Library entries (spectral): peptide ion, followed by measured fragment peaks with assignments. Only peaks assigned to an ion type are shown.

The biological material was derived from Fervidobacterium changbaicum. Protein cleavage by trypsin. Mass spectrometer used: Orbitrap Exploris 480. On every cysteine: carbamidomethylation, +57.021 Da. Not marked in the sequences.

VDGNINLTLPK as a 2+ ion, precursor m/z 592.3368
(129.102 999) (y(1)-H2O)
(130.086 185) (y(1)-NH3)
(147.113 442) (y(1))
(187.108 419) (a(2))
(215.102 413) (b(2))
(226.155 150) (y(2)-H2O)
(244.165 935) (y(2))
(287.101 147) (internal-DGN)
(357.251 214) (y(3))
(386.166 120) (b(4))
(458.298 154) (y(4))
(685.426 356) (y(6))
(798.514 116) (y(7))
(809.406 94) (b(8)-H2O)
(969.570 315) (y(9))
(1084.605 352) (y(10))
How sure: high

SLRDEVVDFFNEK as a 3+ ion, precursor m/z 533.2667
(120.080 763) (immonium F)
(129.102 194) (y(1)-H2O)
(130.086 100) (y(1)-NH3)
(147.112 171) (y(1))
(173.128 350) (a(2))
(201.124 93) (b(2))
(258.145 79) (y(2)-H2O)
(262.117 87) (internal-FN)
(390.197 208) (y(3))
(537.264 181) (y(4))
(573.297 244) (a(5))
(601.291 900) (b(5))
(672.364 184) (a(6))
(684.328 210) (y(5))
(700.358 999) (b(6))
(799.359 492) (y(6))
(898.416 149) (y(7))
(914.465 117) (b(8))
How sure: high

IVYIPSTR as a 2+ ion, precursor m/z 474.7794
(136.076 436) (immonium Y)
(158.093 46) (y(1)-NH3)
(175.121 242) (y(1))
(185.165 702) (a(2))
(213.160 364) (b(2))
(230.630 64) (y(4)++)
(276.166 104) (y(2))
(376.223 110) (b(3))
(443.222 149) (y(4)-NH3)
(460.251 588) (y(4))
(573.338 140) (y(5))
(736.399 999) (y(6))
(835.469 133) (y(7))
How sure: high

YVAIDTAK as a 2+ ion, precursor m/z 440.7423
(129.102 120) (y(1)-H2O)
(130.086 45) (y(1)-NH3)
(136.076 999) (immonium Y)
(147.113 115) (y(1))
(157.133 45) (internal-AI-CO)
(171.113 22) (internal-VA)
(185.129 42) (internal-AI)
(189.087 46) (internal-DT-CO)
(200.140 16) (y(2)-H2O)
(217.082 31) (internal-DT)
(218.149 62) (y(2))
(235.144 595) (a(2))
(263.139 88) (b(2))
(300.156 34) (internal-AID)
(319.198 97) (y(3))
(334.176 16) (b(3))
(401.202 50) (internal-AIDT)
(416.213 22) (y(4)-H2O)
(434.225 108) (y(4))
(547.309 72) (y(5))
(618.345 414) (y(6))
(717.414 80) (y(7))
How sure: high